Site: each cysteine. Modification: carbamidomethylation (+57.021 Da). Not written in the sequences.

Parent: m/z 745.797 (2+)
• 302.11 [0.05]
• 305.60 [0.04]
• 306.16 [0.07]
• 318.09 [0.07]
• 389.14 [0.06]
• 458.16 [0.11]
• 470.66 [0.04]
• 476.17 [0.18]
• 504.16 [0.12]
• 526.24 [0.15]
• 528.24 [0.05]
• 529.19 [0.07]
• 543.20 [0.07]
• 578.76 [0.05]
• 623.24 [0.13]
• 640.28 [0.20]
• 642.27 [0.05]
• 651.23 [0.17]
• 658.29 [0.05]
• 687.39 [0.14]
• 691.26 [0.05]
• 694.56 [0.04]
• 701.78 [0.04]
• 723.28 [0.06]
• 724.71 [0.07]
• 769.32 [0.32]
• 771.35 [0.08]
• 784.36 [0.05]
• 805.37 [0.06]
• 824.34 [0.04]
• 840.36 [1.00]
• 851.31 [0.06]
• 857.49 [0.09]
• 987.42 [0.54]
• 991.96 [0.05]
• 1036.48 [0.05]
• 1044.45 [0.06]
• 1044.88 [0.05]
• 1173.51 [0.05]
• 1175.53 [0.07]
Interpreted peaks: 526.24 is y4, 640.28 is y5 +N, 769.32 is y6 +E, 840.36 is y7 +A, 987.42 is y8 +F, 1173.51 is y9 +W, 318.09 is b3 +DSD, 504.16 is b4 +W, 651.23 is b5 +F, 851.31 is b7 +AE, 476.17 is a4, 623.24 is a5, 302.11 is DW internal, 389.14 is SDW internal
Suggested sequence: DSDWFAENYMGR
Chance of being right: 99%
Modified residues: none; Formula: C65H87N17O22S; Bond coverage: 6 of 11

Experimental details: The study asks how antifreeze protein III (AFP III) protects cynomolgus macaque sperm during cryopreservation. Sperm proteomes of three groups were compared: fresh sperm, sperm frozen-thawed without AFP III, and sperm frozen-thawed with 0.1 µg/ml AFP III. Recorded for this sample: organism: Macaca fascicularis; material: sperm. Proteolysis: trypsin. Spectra from timsTOF Pro.